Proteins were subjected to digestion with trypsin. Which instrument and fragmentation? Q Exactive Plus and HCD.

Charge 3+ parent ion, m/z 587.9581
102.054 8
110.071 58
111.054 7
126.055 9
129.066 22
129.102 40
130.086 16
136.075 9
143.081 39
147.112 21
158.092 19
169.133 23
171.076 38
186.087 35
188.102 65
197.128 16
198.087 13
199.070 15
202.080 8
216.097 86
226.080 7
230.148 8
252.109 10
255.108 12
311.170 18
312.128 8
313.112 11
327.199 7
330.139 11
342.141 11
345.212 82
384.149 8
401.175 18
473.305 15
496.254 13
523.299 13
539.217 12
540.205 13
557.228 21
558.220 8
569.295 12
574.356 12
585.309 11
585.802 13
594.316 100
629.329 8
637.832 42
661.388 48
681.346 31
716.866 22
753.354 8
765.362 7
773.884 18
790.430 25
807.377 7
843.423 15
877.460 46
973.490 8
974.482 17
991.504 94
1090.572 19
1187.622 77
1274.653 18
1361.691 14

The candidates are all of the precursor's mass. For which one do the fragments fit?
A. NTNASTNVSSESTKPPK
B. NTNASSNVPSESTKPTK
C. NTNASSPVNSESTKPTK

Answer: C

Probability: 99%
Peak identities: imm(E) 102.05 | y1-H2O 129.10 | y1-NH3 130.09 | y1 147.11 | int NA-CO 158.09 | int PV-CO 169.13 | int NA 186.09 | a2 188.10 | int PV 197.13 | b2-H2O 198.09 | b2-NH3 199.07 | int NS 202.08 | b2 216.10 | y2-H2O 230.15 | int PVN 311.17 | b3-H2O 312.13 | b3-NH3 313.11 | y3-H2O 327.20 | b3 330.14 | y3 345.21 | b4-NH3 384.15 | b4 401.18 | y4 473.31 | y9^2 496.25 | b6-H2O 557.23 | y5 574.36 | y11-H2O^2 585.31 | y11-NH3^2 585.80 | y11^2 594.32 | y12^2 637.83 | y6 661.39 | y13^2 681.35 | y14^2 716.87 | b8-H2O 753.35 | y15^2 773.88 | y7 790.43 | y8 877.46 | y9-H2O 973.49 | y9-NH3 974.48 | y9 991.50 | y10 1090.57 | y11 1187.62 | y12 1274.65 | y13 1361.69